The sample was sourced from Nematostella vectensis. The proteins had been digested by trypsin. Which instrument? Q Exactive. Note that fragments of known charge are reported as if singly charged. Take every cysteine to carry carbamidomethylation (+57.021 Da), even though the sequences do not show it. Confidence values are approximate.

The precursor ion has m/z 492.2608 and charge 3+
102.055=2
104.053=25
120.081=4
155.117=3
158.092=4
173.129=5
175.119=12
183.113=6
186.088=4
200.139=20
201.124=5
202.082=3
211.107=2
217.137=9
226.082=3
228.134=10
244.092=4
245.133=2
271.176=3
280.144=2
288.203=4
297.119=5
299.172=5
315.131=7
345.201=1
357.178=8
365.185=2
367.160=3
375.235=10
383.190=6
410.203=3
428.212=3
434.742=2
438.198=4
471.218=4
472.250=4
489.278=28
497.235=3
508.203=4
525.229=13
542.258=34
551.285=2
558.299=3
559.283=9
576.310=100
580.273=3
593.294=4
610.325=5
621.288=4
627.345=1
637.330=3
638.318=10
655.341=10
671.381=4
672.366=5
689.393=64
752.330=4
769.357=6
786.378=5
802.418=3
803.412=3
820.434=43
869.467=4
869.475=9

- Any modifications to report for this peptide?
  No, there is none to report.

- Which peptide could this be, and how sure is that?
  NLENALMLSNSLR
Reliability: 99%

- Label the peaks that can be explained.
  102.06 is immonium E; 104.05 is immonium M; 158.09 is y1-NH3; 173.13 is int LS-CO; 175.12 is y1; 183.11 is int LS-H2O; 186.09 is int NA; 200.14 is a2; 201.12 is int LS; 202.08 is int SN; 211.11 is b2-NH3; 217.14 is int LM-CO; 226.08 is int EN-H2O; 228.13 is b2; 244.09 is int EN; 245.13 is int LM; 271.18 is y2-NH3; 280.14 is y5-NH3 2+; 288.20 is y2; 297.12 is int ENA-H2O; 299.17 is int NAL; 315.13 is int ENA; 345.20 is y6 2+; 357.18 is b3; 375.24 is y3; 428.21 is int LENA; 471.22 is b4; 472.25 is y4-NH3; 489.28 is y4; 525.23 is b5-NH3; 542.26 is b5; 551.29 is y10-NH3 2+; 558.30 is y5-H2O; 559.28 is y5-NH3; 576.31 is y5; 627.35 is a6; 637.33 is b6-H2O; 638.32 is b6-NH3; 655.34 is b6; 671.38 is y6-H2O; 672.37 is y6-NH3; 689.39 is y6; 769.36 is b7-NH3; 786.38 is b7; 802.42 is y7-H2O; 803.41 is y7-NH3; 820.43 is y7

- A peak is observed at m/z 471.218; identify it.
  You are looking at b4 at m/z 471.218, which corresponds to the first 4 residues (NLEN), charge 1+.

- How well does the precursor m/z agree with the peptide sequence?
  The computed m/z is 492.2609; the error is therefore -0.3 ppm.

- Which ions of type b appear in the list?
  b2, b3, b4, b5, b6 and b7.